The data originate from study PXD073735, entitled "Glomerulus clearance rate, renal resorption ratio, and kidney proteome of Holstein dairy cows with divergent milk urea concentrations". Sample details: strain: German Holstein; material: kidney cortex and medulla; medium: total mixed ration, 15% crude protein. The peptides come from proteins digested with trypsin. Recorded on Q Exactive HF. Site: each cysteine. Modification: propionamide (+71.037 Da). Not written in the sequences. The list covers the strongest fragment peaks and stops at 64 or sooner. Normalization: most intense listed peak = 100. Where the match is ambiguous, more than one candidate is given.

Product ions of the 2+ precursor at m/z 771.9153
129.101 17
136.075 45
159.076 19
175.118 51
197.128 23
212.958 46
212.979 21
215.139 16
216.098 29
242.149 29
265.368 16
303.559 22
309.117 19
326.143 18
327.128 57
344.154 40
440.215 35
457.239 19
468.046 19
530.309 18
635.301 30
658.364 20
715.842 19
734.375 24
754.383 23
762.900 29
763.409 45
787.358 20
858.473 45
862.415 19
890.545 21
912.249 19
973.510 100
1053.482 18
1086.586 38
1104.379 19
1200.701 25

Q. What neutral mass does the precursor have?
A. 1541.816 Da, from (m/z − 1.00728) × 2.

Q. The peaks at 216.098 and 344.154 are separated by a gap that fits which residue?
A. The gap comes to 128.056. The residue that fits is glutamine (Q), residue mass 128.059.

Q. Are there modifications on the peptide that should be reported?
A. No, there is none to report.

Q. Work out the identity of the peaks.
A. [(175.118, "y1"), (216.098, "b2"), (242.149, "internal QL"), (326.143, "b3-H2O"), (327.128, "b3-NH3"), (344.154, "b3"), (440.215, "b4-NH3"), (457.239, "b4"), (530.309, "y4"), (658.364, "y5"), (754.383, "b7-H2O"), (762.900, "p-H2O(2+)"), (763.409, "p-NH3(2+)"), (858.473, "y7"), (973.510, "y8"), (1086.586, "y9")]

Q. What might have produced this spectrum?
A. QSQLIDSLQQQVR (0.99)

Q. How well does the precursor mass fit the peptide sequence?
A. Computed m/z 771.9154, giving -0.1 ppm error.

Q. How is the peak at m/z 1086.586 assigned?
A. The identity of the m/z 1086.586 peak is y9: the last 9 residues (IDSLQQQVR), charge 1+.